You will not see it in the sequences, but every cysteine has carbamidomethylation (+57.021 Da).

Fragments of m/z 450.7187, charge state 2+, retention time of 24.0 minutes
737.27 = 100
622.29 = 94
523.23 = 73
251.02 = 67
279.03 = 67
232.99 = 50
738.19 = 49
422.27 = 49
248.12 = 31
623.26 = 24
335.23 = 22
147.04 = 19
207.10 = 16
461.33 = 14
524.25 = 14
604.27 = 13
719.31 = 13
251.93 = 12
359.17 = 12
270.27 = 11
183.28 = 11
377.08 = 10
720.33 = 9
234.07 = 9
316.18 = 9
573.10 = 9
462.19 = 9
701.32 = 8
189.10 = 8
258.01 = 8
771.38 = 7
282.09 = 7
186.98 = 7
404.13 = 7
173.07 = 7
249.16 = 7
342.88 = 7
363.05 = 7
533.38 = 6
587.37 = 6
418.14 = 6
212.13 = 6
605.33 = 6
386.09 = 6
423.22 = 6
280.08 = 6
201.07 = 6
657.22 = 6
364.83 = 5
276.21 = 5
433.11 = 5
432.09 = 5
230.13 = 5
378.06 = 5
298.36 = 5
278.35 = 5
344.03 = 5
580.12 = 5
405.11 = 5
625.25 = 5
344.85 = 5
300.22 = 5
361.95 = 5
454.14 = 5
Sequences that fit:
* YDVTSSTK (confident)
Intensity explained: 64%; Source protein: SLH domain-containing protein (HMPREF0389_01571, D6GTY1); Protein's organism: Filifactor alocis; Measured neutral mass: 899.423 Da
Fragment annotation: 737.27 y7, 622.29 y6, 523.23 y5, 251.02 a2, 279.03 b2, 738.19 y7 isotope, 422.27 y4, 248.12 y2, 623.26 y6 isotope, 335.23 y3, 147.04 y1, 524.25 y5 isotope, 604.27 y6-H2O, 719.31 y7-H2O, 404.13 y4-H2O, 423.22 y4 isotope, 230.13 y2-H2O, 625.25 a6

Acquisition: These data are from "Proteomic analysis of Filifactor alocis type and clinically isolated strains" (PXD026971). Sample organism: Filifactor alocis. Sample conditions: material: cells; medium: fastidious anaerobe agar; time: 3 days; extract: tryptic digest (PreOmics iST). Protease for the digest: trypsin. Instrument = Orbitrap Fusion; fragmentation = HCD. Fragment tolerance: 0.5 m/z.